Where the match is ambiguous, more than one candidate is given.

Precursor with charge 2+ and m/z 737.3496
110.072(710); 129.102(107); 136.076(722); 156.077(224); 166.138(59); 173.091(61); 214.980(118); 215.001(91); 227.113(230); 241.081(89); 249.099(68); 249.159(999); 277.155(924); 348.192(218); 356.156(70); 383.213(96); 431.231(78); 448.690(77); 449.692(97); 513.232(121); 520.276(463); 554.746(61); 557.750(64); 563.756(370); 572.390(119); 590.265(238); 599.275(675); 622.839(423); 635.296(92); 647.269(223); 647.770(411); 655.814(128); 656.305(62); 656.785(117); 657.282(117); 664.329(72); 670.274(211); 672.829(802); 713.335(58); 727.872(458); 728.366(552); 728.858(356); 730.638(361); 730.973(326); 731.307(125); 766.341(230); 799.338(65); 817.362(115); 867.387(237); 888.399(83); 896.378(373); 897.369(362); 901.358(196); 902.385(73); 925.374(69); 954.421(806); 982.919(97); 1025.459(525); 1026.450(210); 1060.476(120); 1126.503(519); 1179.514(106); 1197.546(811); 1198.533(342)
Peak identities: a2 (249.16); b2 (277.16); y11 (1197.55); b9 (954.42); immonium Y (136.08); immonium H (110.07); y11++ (599.28); y9 (1025.46); y10 (1126.50); b5 (520.28); y10++ (563.76); y11-H2O++ (590.27); y7 (867.39); y6 (766.34); y1 (156.08); b3 (348.19); y12++ (655.81); y9++ (513.23); y3 (383.21); y5 (635.30); b4-H2O (431.23); y10-H2O++ (554.75); int(AT) (173.09)
Candidates, best first: {"YLATASTMDHARH": "99%"}
PTMs: none; Error: +1.1 ppm; Protein: Myelin basic protein (Mbp, P04370); Position in protein: 146-158; Taxon: Mus musculus

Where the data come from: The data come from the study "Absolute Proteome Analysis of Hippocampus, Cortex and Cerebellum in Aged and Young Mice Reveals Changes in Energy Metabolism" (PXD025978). Organism of origin: Mus musculus. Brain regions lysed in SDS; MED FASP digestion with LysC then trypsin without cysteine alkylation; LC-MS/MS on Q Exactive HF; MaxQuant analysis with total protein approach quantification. Digested with trypsin. The measurements used Q Exactive HF as the mass spectrometer and HCD for fragmentation.